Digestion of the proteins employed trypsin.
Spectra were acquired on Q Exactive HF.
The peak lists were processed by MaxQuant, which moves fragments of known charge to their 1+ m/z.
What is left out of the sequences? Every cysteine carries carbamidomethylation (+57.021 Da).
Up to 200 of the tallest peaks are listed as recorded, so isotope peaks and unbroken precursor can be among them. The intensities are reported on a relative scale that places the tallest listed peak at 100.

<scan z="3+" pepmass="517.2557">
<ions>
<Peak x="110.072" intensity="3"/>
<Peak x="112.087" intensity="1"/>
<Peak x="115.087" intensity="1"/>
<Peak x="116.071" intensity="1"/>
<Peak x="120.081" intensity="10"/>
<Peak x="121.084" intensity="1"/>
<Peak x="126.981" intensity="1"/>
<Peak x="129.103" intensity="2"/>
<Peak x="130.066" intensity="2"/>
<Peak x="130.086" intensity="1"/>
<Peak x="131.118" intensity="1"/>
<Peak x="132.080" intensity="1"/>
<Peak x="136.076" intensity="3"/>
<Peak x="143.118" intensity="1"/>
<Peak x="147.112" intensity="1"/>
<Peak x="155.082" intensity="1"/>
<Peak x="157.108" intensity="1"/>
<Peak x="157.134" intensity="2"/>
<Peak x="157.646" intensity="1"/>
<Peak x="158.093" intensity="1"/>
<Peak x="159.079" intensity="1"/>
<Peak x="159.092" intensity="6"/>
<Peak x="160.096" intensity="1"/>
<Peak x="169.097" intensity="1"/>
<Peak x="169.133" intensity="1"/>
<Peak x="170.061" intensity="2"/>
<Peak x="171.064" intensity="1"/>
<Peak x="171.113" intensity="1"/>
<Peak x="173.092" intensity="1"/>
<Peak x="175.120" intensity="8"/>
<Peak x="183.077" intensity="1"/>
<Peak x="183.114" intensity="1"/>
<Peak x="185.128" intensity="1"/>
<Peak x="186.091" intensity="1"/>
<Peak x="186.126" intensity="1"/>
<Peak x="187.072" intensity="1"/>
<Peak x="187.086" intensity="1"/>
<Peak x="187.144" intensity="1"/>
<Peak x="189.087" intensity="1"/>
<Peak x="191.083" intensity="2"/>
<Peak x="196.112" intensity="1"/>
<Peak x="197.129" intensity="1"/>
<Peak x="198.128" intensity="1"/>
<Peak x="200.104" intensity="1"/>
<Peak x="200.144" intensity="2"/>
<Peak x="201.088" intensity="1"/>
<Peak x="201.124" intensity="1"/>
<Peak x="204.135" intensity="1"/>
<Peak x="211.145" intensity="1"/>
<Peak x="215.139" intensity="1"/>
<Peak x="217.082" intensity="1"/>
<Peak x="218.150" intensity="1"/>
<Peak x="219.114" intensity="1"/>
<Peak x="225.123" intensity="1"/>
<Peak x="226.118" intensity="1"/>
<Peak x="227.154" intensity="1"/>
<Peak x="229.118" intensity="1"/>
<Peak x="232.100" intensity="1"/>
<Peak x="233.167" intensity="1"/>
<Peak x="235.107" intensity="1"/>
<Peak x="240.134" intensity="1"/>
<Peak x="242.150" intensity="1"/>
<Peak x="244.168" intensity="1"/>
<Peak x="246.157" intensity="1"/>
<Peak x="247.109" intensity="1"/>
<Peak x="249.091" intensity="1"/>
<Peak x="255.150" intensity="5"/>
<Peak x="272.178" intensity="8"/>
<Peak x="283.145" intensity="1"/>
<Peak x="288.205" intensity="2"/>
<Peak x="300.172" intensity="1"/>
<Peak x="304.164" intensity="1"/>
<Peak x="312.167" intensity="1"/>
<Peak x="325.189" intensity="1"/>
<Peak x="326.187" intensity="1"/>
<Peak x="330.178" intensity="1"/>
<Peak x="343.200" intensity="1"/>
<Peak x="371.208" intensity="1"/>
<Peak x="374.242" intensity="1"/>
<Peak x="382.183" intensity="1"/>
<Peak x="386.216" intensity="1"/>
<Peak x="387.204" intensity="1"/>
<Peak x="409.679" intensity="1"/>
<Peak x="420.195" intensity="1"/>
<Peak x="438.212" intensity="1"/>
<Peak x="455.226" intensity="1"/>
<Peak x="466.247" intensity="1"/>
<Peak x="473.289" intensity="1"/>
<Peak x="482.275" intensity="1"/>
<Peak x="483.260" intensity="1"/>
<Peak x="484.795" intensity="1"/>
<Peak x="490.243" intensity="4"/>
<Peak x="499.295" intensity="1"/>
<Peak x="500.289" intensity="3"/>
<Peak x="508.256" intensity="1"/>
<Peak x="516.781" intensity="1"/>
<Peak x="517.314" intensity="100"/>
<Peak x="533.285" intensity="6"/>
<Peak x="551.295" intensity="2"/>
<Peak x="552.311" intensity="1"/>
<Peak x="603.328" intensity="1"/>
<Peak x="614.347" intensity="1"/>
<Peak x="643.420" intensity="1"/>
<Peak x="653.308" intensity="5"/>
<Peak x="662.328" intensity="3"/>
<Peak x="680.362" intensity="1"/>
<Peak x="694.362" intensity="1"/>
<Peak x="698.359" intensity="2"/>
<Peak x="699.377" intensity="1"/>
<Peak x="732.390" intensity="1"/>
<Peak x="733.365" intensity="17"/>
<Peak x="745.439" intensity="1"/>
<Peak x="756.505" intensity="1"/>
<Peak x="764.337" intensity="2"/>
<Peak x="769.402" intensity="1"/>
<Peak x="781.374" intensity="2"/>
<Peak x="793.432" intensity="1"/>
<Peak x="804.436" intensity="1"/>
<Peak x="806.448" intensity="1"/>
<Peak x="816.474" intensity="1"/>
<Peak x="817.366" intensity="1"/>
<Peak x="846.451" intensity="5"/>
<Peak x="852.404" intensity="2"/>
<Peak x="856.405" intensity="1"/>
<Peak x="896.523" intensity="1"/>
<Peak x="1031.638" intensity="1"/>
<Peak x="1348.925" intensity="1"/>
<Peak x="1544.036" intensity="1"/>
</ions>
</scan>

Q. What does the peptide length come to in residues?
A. Number of residues: 13.

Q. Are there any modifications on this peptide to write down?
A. None.

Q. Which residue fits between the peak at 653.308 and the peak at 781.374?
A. Difference 128.066, in line with glutamine (Q) (residue mass 128.059).

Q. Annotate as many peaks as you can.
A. y1 at 175.120 | y2 at 304.164 | y3 at 490.243 | y4 at 653.308 | y5 at 781.374 | y6 at 852.404 | b5 at 438.212 | b6 at 551.295 | b7 at 698.359 | b8 at 769.402 | y1-H2O at 157.108 | y1-NH3 at 158.093 | y5-NH3 at 764.337 | y5-H2O++ at 382.183 | b6-H2O at 533.285 | a2 at 115.087 | immonium H at 110.072 | immonium R-NH3 at 112.087 | immonium F at 120.081 | immonium Y at 136.076 | immonium W at 159.092 | immonium F M+1 at 121.084 | immonium W M+1 at 160.096

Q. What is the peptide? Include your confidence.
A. AAHGTLFAQYWER
Estimated confidence: very high
Close rivals: none in contention

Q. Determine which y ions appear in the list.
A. y1, y2, y3, y4, y5 and y6.

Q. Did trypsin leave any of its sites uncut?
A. Count: 0.

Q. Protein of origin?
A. Phosphoglycolate phosphatase (gph1, A0ABY3YVZ8), residues 72 to 84.